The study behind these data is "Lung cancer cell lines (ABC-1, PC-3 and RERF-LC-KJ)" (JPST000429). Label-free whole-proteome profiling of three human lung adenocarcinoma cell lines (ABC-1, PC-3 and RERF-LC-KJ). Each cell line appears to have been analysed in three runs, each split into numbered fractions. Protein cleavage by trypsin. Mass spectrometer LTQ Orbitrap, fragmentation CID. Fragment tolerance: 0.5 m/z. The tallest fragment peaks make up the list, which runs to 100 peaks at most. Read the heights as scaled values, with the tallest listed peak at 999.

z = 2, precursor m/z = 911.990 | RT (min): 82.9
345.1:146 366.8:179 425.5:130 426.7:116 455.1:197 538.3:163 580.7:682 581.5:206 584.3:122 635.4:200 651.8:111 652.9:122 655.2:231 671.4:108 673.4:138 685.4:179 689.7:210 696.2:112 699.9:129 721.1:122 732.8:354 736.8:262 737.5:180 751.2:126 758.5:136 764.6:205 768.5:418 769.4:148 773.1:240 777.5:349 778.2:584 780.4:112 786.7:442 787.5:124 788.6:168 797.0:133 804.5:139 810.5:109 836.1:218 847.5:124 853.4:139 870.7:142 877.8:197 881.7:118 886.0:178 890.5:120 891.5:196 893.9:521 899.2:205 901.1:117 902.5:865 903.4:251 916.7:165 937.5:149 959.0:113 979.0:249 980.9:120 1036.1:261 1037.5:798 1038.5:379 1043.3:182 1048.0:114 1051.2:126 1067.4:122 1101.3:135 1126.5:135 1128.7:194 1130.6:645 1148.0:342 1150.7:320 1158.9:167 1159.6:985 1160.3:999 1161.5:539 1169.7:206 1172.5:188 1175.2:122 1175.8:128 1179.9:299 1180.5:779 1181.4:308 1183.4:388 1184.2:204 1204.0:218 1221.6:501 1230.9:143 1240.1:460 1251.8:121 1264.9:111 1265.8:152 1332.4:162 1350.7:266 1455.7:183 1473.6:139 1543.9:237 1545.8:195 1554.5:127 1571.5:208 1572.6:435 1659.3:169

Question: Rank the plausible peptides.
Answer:
  ETEIEALKEELLFMK (almost certain, 99%)

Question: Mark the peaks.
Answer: 455.1 -> b4-H2O or y7^2+; 538.3 -> y4; 584.3 -> b5-H2O; 655.2 -> b6-H2O; 673.4 -> b6; 732.8 -> y12^2+; 780.4 -> y6; 797.0 -> y13^2+; 847.5 -> y14^2+; 902.5 -> parent-H2O^2+; 1037.5 -> y8; 1038.5 -> y8 iso1; 1150.7 -> y9; 1172.5 -> b10; 1221.6 -> y10; 1350.7 -> y11; 1545.8 -> b13